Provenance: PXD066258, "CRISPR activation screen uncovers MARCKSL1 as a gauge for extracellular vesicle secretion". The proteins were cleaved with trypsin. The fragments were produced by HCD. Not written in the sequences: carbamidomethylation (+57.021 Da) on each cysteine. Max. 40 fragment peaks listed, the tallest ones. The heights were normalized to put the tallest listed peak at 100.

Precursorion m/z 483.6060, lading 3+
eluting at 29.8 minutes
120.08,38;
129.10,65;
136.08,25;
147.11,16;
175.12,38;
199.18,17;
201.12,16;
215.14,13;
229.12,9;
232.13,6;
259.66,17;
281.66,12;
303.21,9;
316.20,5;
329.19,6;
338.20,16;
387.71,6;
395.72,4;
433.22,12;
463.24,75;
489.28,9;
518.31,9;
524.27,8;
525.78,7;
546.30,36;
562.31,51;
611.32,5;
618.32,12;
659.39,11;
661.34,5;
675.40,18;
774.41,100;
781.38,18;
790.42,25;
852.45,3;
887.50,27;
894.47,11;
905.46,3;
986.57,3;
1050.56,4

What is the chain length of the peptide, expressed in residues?
The peptide has 11 residues.

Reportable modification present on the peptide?
No, none to report.

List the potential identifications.
1. FREILDLVCKR 0.99

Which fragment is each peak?
120.08 → F immonium
175.12 → y1
201.12 → internal LD-CO
229.12 → internal LD
232.13 → y3++
281.66 → y4++
303.21 → y2
338.20 → y5++
387.71 → b6++
395.72 → y6++
433.22 → b3
463.24 → y3
518.31 → a4
546.30 → b4
562.31 → y4
659.39 → b5
675.40 → y5
774.41 → b6
790.42 → y6
887.50 → b7
986.57 → b8

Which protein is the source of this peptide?
Terminal uridylyltransferase 4 (TUT4, Q5TAX3), residues 947 to 957.

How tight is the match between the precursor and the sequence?
Calculated m/z 483.6063 implies an error of -0.5 ppm.

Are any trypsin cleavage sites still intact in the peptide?
Yes, 2; the enzyme did not cut after R2 and K10.

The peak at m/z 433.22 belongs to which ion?
Identity of m/z 433.22: b3 - the first 3 residues (FRE), charge 1+.